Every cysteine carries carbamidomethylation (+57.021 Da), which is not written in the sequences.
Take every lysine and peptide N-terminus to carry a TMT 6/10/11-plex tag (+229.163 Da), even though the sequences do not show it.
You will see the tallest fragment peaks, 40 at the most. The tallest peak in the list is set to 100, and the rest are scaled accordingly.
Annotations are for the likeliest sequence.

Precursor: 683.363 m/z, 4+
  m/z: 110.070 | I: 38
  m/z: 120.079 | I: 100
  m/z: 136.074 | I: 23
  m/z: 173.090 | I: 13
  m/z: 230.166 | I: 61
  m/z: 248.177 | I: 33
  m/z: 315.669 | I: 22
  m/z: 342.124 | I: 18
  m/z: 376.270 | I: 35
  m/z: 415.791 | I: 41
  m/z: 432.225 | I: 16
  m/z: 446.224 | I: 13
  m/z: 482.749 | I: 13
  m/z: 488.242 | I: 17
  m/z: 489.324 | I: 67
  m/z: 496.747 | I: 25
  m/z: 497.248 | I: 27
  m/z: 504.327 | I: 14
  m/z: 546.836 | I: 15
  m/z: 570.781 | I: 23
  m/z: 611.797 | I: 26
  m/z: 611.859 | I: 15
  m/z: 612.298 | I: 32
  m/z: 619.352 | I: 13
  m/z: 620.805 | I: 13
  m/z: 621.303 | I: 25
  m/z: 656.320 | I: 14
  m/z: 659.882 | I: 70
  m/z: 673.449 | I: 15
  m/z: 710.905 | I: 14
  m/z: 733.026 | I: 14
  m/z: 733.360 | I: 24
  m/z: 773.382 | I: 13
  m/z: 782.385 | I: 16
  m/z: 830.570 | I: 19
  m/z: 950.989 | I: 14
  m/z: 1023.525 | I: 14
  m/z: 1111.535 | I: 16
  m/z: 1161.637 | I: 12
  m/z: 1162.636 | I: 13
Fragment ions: y1+ +K (376.270); y3+ +PK (830.570); y3++ (415.791); y4++ +F (489.324); y5++ +D (546.836); y7++ +PE (659.882); b3++ +RED (315.669); b6++ +GGF (446.224); b7++ +T (496.747); b9++ +FT (620.805); b10++ +A (656.320); b9-H2O++ (611.797); int(TA) (173.090); int(PED) (342.124); immonium F (120.079); intact tag (230.166); b7++ iso1 (497.248); b9-H2O++ iso1 (612.298)
Top candidate: REDGGFTFTATPEDFPKK (99%)
PTMs: only the fixed ones
Calculated monoisotopic mass: 2729.4633 Da
Cleavages seen: 10 of 17
From protein: Transducin beta-like protein 2 (Tbl2, Q9R099)
Taxon: Mus musculus
Precursor neutral mass: 2729.423 Da
Order not fixed by the main ion series: R1-D3, G4-F6, F8-T9, P12-E13, P16-K17

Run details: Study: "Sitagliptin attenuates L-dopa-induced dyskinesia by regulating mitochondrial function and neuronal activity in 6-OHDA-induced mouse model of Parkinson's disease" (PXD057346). The sample comes from Mus musculus. The proteins underwent trypsin digestion. Mass spectrometer Orbitrap Exploris 240, fragmentation HCD.